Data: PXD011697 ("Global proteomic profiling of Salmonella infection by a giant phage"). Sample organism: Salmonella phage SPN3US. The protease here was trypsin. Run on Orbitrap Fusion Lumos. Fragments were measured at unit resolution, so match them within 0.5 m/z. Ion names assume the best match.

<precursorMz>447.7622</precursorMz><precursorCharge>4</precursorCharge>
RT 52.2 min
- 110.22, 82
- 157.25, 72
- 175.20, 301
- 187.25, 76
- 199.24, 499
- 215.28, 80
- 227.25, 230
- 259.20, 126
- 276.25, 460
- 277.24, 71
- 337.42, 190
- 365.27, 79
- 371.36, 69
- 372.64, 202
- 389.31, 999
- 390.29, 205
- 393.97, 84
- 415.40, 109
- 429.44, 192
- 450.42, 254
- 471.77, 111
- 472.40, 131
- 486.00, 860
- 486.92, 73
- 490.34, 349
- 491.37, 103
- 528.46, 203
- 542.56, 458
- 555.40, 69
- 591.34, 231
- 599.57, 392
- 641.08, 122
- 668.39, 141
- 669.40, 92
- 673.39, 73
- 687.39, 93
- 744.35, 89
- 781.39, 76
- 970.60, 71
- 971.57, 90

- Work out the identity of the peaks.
  H immonium at 110.22, y1-H2O at 157.25, y1 at 175.20, a2 at 199.24, b2 at 227.25, y2-NH3 at 259.20, y2 at 276.25, y3-H2O at 371.36, y3 at 389.31, y3 isotope at 390.29, b8++ at 450.42, y4-H2O at 472.40, b9++ at 486.00, y4 at 490.34, y4 isotope at 491.37, b10++ at 542.56, y5 or b5 at 591.34, y11++ or b11++ at 599.57, b12-H2O++ at 641.08, y12-H2O++ at 668.39, y6-H2O at 687.39, y14++ at 781.39, b9 at 970.60

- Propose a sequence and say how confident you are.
  LLAHRPPNALNTTLTR
Confidence: near certain

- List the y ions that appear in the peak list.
  y1, y2, y3, y4 and y14.

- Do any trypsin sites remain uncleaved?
  None were missed.